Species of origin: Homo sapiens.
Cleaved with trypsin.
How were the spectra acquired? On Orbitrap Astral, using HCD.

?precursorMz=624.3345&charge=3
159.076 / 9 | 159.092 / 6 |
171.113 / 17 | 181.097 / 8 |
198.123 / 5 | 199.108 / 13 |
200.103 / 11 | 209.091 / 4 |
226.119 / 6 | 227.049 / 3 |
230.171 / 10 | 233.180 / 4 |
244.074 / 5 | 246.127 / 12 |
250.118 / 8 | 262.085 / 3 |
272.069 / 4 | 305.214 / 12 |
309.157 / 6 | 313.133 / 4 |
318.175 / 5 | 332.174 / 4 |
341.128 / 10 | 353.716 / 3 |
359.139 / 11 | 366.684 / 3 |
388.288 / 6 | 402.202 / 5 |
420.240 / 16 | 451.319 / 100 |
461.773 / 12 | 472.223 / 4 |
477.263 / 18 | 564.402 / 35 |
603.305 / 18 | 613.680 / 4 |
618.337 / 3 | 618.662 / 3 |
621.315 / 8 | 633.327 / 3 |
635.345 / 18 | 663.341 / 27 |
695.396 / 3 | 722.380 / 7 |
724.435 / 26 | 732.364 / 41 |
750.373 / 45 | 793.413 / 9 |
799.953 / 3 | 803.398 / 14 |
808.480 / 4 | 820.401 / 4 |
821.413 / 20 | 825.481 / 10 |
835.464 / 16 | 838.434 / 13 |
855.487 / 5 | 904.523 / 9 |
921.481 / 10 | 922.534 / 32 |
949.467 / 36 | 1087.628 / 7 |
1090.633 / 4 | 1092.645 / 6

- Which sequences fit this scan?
    [TMTpro]-DGWSAQPTC[Carbamidomethyl]IK[TMTpro] 0.99

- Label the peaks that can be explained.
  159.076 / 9 internal SA | 159.092 / 6 imm. W |
171.113 / 17 internal PT-CO | 181.097 / 8 internal PT-H2O |
198.123 / 5 internal QP-CO | 199.108 / 13 internal PT |
200.103 / 11 internal AQ | 209.091 / 4 none |
226.119 / 6 internal QP | 227.049 / 3 none |
230.171 / 10 none | 233.180 / 4 none |
244.074 / 5 internal TC[Carbamidomethyl]-H2O | 246.127 / 12 none |
250.118 / 8 none | 262.085 / 3 internal TC[Carbamidomethyl] |
272.069 / 4 none | 305.214 / 12 cleaved tag |
309.157 / 6 none | 313.133 / 4 none |
318.175 / 5 none | 332.174 / 4 none |
341.128 / 10 internal PTC[Carbamidomethyl]-H2O | 353.716 / 3 none |
359.139 / 11 internal PTC[Carbamidomethyl] | 366.684 / 3 none |
388.288 / 6 none | 402.202 / 5 none |
420.240 / 16 b1 | 451.319 / 100 y1 |
461.773 / 12 y5^2 | 472.223 / 4 internal PTC[Carbamidomethyl]I |
477.263 / 18 b2 | 564.402 / 35 y2 |
603.305 / 18 none | 613.680 / 4 none |
618.337 / 3 parent-H2O^3 | 618.662 / 3 parent-NH3^3 |
621.315 / 8 none | 633.327 / 3 none |
635.345 / 18 a3 | 663.341 / 27 b3 |
695.396 / 3 none | 722.380 / 7 a4 |
724.435 / 26 y3 | 732.364 / 41 b4-H2O |
750.373 / 45 b4 | 793.413 / 9 a5 |
799.953 / 3 none | 803.398 / 14 b5-H2O |
808.480 / 4 none | 820.401 / 4 none |
821.413 / 20 b5 | 825.481 / 10 y4 |
835.464 / 16 none | 838.434 / 13 none |
855.487 / 5 none | 904.523 / 9 y5-H2O |
921.481 / 10 none | 922.534 / 32 y5 |
949.467 / 36 b6 | 1087.628 / 7 none |
1090.633 / 4 none | 1092.645 / 6 none